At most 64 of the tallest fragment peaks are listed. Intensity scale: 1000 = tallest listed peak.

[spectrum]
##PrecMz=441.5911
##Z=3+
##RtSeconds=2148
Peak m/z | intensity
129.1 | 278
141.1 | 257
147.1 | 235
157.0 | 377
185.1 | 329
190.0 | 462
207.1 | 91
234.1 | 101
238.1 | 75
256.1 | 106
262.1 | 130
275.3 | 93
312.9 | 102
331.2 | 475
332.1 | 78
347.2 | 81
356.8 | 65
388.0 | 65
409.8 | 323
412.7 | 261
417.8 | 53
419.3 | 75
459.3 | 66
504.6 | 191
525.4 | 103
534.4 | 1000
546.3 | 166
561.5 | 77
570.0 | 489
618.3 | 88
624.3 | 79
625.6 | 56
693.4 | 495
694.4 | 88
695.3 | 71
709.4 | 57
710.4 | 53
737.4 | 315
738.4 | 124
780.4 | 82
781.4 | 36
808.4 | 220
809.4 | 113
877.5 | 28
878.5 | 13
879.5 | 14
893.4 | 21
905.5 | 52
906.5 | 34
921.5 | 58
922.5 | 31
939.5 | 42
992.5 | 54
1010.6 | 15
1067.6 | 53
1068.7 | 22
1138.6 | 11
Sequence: SPAPARLWLPSK, probability 0.99
Formula: C62H99N17O15
Precursor mass error: +0.6 ppm
Share of listed intensity explained: 56%
Source protein: Ensconsin (Map7, O88735)
Order not shown by the fragments: P4-L7
Identified fragments:
ion	m/z
y1-H2O	129.1
y1	147.1
a2	157.0
b2	185.1
y2	234.1
b3-H2O	238.1
b3	256.1
y3	331.2
b7++	347.2
y11+++	412.7
y9-H2O++	525.4
y9++	534.4
y10++	570.0
y11++	618.3
b7	693.4
b7 13C	694.4
b8	879.5
b9	992.5
y9	1067.6
y9 13C	1068.7
y10	1138.6

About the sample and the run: Sample species: Mus musculus. Conditions of this sample: strain: Swiss; material: brain synaptic membrane fraction; time: postnatal day 15; extract: co-immunoprecipitation, on-bead tryptic digest. Enzymatic digestion was performed using trypsin. Mass spectrometer: Orbitrap Fusion. Fragmentation method: HCD. Fragment tolerance: 0.5 m/z.